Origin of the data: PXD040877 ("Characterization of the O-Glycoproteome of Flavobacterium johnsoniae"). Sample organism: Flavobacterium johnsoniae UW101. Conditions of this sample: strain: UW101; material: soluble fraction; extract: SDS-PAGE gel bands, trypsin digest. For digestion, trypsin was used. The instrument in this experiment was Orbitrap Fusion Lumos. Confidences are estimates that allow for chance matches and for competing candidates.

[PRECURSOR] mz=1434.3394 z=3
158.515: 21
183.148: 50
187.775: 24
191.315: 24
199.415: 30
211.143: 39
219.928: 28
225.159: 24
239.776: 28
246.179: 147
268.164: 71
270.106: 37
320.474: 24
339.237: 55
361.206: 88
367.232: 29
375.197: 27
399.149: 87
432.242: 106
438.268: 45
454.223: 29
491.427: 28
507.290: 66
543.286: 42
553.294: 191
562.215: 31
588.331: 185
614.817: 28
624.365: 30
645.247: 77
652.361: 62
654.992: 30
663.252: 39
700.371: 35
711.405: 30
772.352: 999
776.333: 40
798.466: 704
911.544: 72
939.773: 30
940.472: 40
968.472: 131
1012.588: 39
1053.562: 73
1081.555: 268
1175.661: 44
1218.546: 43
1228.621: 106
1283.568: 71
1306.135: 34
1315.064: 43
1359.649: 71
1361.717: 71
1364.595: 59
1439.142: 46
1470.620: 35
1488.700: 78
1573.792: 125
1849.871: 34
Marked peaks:
y2 +VK 246.179
y3 +D 361.206
y4 +A 432.242
y6 +GV 588.331
y8 +PL 798.466
y9 +I 911.544
y10 +T 1012.588
y11 +Y 1175.661
y13 +GE 1361.717
y15 +PD 1573.792
b5 543.286
b7 +ND 772.352
b9 +PV 968.472
b10 +I 1081.555
b11 +F 1228.621
b11++ 614.817
b12 +M 1359.649
b13 +E 1488.700
b23++ 1315.064
b24++ +V 1364.595
a9 940.472
a10 1053.562
IP-CO internal 183.148
IP internal 211.143
PLG internal 268.164
PDG internal 270.106
PLGV internal 367.232
PDGE internal 399.149
PLGVA internal 438.268
PLGVAD internal 553.294
PDGEYT internal 663.252
Candidate sequences:
1. SAIRDNDPVIFMESEQM(ox)YGDKGEVPDGEYTIPLGVADVK [90%]
Mods: oxidation on M17; Formula: C187H290N46O66S2; Calculated monoisotopic mass: 4300.0192 Da; Share of listed intensity explained: 80%; Bonds covered: 18 of 38; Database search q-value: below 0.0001; Measured neutral mass: 4299.996 Da